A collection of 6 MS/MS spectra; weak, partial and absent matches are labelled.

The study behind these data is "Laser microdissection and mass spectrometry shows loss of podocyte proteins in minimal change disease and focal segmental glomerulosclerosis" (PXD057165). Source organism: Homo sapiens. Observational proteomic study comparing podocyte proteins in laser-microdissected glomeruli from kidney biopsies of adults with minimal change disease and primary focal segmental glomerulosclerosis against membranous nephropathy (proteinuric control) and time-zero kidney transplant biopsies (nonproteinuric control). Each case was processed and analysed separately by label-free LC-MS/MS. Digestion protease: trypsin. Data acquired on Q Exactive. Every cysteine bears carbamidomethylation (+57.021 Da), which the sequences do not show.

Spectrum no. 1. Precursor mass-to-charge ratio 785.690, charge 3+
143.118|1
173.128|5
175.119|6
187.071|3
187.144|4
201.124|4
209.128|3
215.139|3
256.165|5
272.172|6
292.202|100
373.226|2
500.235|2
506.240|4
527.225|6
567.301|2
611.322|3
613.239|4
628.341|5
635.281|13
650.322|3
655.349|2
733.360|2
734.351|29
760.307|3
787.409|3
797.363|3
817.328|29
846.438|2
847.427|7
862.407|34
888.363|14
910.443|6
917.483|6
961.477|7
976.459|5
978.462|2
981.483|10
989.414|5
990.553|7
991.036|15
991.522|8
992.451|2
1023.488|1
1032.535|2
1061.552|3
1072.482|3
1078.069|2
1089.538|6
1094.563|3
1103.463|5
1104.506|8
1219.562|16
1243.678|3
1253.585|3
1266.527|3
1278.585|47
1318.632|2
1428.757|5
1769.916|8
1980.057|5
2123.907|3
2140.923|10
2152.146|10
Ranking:
#1 LTGECLK(me)CIYNTAGFYCDR (confidence 65%)
#2 LTGE(me)CLKCIYNTAGFYCDR (confidence 25%)
Protein: Laminin subunit gamma-1 (LAMC1, P11047); Residues: 845-863
Peak assignments, assuming the first:
mz,ion
175.119,y1
187.144,a2
215.139,b2
613.239,y4
734.351,b12++
760.307,y5
817.328,y6
888.363,y7
976.459,b8
989.414,y8
1061.552,a9
1089.538,b9
1103.463,y9
1266.527,y10
2123.907,y17-NH3
2140.923,y17

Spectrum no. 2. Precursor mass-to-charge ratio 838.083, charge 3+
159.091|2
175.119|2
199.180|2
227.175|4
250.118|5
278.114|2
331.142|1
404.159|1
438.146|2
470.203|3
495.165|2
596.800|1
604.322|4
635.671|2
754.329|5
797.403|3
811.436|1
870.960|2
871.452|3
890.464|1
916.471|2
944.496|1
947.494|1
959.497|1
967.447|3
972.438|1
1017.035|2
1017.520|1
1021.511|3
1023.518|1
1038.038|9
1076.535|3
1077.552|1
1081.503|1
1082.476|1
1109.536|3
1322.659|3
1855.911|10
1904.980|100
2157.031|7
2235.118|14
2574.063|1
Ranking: no peptide assigned

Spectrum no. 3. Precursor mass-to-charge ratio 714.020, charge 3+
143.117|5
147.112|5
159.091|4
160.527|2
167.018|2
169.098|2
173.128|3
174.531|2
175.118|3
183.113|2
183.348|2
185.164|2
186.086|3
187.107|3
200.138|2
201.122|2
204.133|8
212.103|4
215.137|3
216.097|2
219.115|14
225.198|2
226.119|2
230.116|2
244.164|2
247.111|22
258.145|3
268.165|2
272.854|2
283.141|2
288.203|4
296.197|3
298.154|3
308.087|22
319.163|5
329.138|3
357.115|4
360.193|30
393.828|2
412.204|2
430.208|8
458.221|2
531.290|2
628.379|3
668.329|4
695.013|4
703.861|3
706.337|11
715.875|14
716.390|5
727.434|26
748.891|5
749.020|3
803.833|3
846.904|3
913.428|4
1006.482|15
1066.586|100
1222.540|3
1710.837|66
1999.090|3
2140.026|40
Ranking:
#1 KWDPYK(me)QGFGNVATNTDGK (confidence 35%)
#2 other (confidence 65%)
Peak assignments:
mz,ion
147.112,y1
159.091,imm W
187.107,y2-NH3
204.133,y2
298.154,b2-NH3
319.163,y3
412.204,b3-H2O
430.208,b3
531.290,internal PYK(me)Q
668.329,b11++
706.337,y7
913.428,y17++
1006.482,y18++
1710.837,y16

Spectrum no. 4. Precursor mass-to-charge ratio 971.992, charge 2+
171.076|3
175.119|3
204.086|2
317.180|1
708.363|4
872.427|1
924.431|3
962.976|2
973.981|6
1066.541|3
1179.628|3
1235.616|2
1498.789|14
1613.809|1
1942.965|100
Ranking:
#1 LSEDYGVLK(me)TDEGIAYR (confidence 40%)
#2 other (confidence 60%)
Peak assignments:
mz,ion
175.119,y1
708.363,y6
924.431,y8
962.976,prec-H2O++
1066.541,y9
1179.628,y10
1235.616,b11
1498.789,y13
1613.809,y14
1942.965,prec

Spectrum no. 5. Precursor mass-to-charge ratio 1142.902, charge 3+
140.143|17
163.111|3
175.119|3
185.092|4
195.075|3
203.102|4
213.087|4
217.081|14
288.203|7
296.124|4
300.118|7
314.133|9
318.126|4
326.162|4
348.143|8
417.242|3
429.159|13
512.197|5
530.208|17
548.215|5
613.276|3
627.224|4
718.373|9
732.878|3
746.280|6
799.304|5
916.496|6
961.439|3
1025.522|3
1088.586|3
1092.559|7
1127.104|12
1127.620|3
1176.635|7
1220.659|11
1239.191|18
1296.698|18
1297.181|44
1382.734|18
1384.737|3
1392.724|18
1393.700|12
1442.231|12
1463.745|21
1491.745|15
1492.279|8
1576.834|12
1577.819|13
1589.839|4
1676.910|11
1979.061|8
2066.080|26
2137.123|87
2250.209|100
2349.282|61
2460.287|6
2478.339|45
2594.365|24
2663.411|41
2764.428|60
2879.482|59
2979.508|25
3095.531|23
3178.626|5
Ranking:
#1 ETTDTDTADQVIASFK(fo)VLAGDKNFITAEELR (confidence 80%)
#2 other (confidence 20%)
Peak assignments:
mz,ion
175.119,y1
203.102,a2
213.087,b2-H2O
217.081,internal TD
288.203,y2
300.118,internal TTD-H2O
314.133,b3-H2O
318.126,internal TTD
417.242,y3
429.159,b4-H2O
530.208,b5-H2O
548.215,b5
718.373,y6
746.280,b7-H2O
916.496,y16++
1092.559,y9
1220.659,y10
1239.191,y22++
1296.698,y23++
1382.734,y25++
1392.724,y12
1463.745,y13
1576.834,y14
1979.061,y17
2066.080,y18
2137.123,y19
2250.209,y20
2349.282,y21
2460.287,y22-NH3
2663.411,y24
2764.428,y25
2879.482,y26
3095.531,y28
3178.626,y29-H2O

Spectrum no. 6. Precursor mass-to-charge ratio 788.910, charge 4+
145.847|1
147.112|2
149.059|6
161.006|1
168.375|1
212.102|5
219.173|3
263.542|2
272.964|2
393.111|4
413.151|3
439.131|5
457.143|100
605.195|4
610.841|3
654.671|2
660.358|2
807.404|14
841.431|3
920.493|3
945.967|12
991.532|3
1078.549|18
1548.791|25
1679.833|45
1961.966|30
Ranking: none found